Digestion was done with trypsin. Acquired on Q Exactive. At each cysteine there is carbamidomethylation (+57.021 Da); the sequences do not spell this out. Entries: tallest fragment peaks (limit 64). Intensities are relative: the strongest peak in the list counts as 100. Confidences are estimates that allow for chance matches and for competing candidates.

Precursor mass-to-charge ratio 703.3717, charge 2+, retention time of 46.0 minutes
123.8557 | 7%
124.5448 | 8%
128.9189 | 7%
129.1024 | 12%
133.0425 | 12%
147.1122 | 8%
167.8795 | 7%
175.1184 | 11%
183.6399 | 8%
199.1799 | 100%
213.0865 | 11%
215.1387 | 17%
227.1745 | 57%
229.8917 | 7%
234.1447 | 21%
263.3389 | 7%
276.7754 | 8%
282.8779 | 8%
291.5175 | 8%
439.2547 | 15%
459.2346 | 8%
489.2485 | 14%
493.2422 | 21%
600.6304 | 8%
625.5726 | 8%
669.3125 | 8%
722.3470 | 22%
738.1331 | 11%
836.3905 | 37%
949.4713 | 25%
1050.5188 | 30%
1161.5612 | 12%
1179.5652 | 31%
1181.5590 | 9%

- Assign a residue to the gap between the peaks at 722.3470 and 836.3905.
  The gap is 114.0435, which matches asparagine (N), residue mass 114.0429.

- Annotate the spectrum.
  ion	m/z
y1 +K	147.1122
y2 +S	234.1447
y4 +MQ	493.2422
y6 +TQ	722.3470
y7 +N	836.3905
y8 +I	949.4713
y9 +T	1050.5188
y10 +E	1179.5652
b2 +II	227.1745
y1-H2O	129.1024
y10-H2O	1161.5612
b4-H2O	439.2547
a2	199.1799
int. TI	215.1387

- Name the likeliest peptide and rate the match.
  IIETINTQMQSK (prob. 0.99)